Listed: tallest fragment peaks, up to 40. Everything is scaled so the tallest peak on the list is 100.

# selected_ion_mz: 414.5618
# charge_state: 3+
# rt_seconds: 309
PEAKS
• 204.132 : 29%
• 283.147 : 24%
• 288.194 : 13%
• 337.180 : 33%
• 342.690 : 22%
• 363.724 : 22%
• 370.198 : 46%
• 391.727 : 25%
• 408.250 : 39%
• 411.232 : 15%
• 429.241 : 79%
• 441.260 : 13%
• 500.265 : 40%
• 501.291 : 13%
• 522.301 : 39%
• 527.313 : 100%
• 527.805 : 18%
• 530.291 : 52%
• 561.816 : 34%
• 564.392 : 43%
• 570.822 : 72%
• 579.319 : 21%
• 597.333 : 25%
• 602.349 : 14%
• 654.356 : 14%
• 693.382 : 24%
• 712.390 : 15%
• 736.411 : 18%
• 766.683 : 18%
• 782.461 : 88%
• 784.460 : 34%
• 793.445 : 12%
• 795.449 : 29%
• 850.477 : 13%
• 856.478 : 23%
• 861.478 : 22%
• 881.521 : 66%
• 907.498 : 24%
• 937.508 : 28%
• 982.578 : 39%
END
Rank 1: TSATVGPKAPAGGK (0.98)
Modified residues: none
Mass error: -11.2 ppm
Bond coverage: 7 of 13
Precursor neutral mass: 1240.664 Da
Marked peaks: {"y2": 204.13, "y9^2": 391.73, "y5": 429.24, "y10^2": 441.26, "PKAPAG internal": 522.30, "y12^2": 527.31, "y13-H2O^2": 561.82, "y13^2": 570.82, "y9": 782.46, "b9-H2O": 795.45, "y10": 881.52, "y11": 982.58}

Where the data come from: Source organism: Sus scrofa domesticus. Sample details: material: wound fluid from dressing; time: 24 hours post infection (day 1); extract: endogenous peptides (30 kDa filtrate). Digestion enzyme: trypsin. The data come from timsTOF HT.